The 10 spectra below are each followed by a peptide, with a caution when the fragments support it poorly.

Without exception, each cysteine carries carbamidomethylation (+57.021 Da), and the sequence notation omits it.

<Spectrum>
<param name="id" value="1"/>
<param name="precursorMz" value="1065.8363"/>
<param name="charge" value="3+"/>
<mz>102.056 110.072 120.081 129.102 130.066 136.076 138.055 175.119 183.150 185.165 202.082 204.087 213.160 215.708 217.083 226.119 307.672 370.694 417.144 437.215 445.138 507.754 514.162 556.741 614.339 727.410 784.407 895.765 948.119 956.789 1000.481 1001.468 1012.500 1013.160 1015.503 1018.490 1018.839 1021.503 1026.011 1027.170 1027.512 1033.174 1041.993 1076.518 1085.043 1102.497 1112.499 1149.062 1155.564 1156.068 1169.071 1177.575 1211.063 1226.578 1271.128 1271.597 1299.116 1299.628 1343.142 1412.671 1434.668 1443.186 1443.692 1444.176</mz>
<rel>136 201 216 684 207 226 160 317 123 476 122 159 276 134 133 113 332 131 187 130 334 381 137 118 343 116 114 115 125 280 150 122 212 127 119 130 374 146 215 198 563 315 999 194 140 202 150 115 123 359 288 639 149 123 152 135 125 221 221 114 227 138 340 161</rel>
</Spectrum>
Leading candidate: unknown

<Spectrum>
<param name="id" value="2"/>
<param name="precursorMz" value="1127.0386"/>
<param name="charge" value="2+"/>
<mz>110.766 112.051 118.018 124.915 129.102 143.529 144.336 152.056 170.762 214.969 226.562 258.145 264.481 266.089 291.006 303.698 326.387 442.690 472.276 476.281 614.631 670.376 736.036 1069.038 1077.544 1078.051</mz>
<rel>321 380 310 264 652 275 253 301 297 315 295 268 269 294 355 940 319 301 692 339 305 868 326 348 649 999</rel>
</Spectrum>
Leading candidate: no peptide assigned

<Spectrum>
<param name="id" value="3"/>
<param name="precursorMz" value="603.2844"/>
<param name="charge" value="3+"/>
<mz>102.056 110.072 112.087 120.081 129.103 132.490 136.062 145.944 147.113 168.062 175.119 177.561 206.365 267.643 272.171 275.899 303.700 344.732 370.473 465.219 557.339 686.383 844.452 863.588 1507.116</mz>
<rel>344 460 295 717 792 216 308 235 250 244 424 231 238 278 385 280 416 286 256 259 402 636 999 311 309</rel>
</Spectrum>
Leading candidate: no reliable match

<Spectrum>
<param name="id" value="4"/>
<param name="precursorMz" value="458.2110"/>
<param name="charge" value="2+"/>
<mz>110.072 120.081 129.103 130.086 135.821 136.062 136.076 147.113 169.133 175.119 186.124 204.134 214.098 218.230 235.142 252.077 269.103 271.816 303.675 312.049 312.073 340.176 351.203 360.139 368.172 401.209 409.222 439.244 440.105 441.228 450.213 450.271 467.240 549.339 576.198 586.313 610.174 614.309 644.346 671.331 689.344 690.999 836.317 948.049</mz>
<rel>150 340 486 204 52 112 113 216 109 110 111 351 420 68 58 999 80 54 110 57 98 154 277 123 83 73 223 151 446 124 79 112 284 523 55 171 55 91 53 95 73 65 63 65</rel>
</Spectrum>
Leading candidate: no confident match

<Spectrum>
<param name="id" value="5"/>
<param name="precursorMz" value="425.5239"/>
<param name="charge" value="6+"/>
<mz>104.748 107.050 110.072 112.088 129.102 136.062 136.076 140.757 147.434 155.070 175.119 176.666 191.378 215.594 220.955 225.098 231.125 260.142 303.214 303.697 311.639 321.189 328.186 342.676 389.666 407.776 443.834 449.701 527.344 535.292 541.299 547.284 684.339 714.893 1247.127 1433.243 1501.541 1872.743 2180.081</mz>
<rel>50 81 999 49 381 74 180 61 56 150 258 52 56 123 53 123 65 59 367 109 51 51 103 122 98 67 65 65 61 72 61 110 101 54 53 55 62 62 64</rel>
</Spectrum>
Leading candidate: no reliable match

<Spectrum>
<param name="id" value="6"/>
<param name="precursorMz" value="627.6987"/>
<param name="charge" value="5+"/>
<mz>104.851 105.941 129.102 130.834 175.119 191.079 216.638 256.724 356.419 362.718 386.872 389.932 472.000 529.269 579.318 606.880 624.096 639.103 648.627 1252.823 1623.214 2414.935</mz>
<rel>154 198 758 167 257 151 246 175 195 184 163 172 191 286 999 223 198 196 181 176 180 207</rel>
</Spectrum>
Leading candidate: unidentified

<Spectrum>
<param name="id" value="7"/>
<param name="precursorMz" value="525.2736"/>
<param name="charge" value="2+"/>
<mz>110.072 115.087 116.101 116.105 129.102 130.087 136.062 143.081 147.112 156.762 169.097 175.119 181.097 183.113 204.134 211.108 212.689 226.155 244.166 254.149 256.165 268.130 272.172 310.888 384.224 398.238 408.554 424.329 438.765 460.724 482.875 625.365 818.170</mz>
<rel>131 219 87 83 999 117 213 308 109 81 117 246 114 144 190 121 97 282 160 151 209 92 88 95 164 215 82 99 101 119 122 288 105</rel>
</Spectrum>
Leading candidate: not identified

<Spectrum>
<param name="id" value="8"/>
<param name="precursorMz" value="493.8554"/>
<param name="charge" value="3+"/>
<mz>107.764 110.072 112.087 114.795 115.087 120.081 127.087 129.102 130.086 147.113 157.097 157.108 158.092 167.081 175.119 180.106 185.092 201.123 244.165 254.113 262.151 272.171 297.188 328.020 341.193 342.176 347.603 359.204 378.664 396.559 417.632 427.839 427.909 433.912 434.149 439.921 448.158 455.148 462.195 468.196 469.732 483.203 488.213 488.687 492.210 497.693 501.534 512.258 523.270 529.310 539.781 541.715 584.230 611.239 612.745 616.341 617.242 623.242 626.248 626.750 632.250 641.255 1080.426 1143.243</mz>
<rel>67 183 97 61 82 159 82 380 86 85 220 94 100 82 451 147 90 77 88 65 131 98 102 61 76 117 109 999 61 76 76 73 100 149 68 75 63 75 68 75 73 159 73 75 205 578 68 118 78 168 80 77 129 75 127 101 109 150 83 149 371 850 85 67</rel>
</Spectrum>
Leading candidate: unassigned

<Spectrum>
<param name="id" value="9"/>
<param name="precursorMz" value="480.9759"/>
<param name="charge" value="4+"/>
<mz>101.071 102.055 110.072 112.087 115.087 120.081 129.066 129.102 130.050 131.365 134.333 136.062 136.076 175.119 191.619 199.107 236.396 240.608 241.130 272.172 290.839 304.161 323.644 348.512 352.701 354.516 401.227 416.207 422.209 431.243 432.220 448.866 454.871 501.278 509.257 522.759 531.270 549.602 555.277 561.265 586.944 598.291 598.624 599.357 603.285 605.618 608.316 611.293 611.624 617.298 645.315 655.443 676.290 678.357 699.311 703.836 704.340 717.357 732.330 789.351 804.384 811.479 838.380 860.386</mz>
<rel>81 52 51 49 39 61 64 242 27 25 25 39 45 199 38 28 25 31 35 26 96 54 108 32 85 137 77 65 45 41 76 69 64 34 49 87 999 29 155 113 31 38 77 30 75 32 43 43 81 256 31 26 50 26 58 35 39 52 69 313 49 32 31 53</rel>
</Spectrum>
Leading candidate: unassigned

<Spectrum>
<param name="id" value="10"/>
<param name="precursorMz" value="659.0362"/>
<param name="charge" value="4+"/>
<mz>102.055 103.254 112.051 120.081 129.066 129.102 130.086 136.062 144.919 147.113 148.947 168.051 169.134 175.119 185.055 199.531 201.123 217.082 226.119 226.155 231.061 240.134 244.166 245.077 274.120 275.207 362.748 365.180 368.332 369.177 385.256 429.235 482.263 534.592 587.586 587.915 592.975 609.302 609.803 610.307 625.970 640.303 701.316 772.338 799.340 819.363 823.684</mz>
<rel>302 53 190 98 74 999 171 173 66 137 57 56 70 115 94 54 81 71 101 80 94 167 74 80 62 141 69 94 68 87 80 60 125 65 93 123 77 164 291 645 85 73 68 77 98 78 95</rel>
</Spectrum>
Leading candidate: no confident match

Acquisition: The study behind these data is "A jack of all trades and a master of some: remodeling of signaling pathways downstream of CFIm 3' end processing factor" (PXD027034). Biological source: Homo sapiens. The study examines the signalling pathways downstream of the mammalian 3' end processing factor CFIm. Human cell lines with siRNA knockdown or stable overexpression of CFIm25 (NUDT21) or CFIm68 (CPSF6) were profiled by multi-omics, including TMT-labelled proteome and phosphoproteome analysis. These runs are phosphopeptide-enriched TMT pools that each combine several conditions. Instrument = Q Exactive HF.